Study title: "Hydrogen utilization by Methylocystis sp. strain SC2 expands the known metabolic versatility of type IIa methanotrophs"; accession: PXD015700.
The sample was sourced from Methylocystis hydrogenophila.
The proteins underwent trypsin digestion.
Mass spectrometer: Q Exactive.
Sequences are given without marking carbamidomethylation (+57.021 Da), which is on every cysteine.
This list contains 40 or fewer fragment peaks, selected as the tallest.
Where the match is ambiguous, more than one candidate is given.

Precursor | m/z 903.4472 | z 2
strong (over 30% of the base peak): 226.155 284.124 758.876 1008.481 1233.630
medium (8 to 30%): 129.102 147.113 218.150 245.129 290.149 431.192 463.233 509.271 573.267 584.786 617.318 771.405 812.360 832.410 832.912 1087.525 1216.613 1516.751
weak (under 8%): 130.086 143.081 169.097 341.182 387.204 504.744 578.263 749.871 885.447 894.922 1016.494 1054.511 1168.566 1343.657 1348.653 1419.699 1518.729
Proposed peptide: AAFPADPKPVSFDNMAK
Probability correct: 99%
Not ruled out: none close
Modified residues: none; Formula: C82H124N20O24S; Precursor mass error: -1.1 ppm; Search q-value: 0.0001; Measured neutral mass: 1804.880 Da; Order taken from the database: P7-K8, P9-V10, S11-F12, N14-M15
Peak assignments: [(1233.630, "y11"), (284.124, "int. PAD"), (1008.481, "y9"), (758.876, "y14^2+"), (226.155, "int. PK"), (431.192, "int. FPAD"), (129.102, "y1-H2O"), (617.318, "y11^2+"), (573.267, "b6"), (832.912, "y15^2+ isotope"), (218.150, "y2"), (832.410, "y15^2+"), (1516.751, "y14"), (463.233, "y4"), (812.360, "y7"), (290.149, "b3"), (147.113, "y1"), (245.129, "int. FP"), (1216.613, "y11-NH3"), (509.271, "int. PADPK"), (169.097, "int. PA"), (143.081, "b2"), (130.086, "y1-NH3"), (1343.657, "b13"), (749.871, "y14-H2O^2+"), (341.182, "int. DPK"), (1419.699, "y13"), (1348.653, "y12"), (387.204, "b4"), (578.263, "y5"), (504.744, "y9^2+")]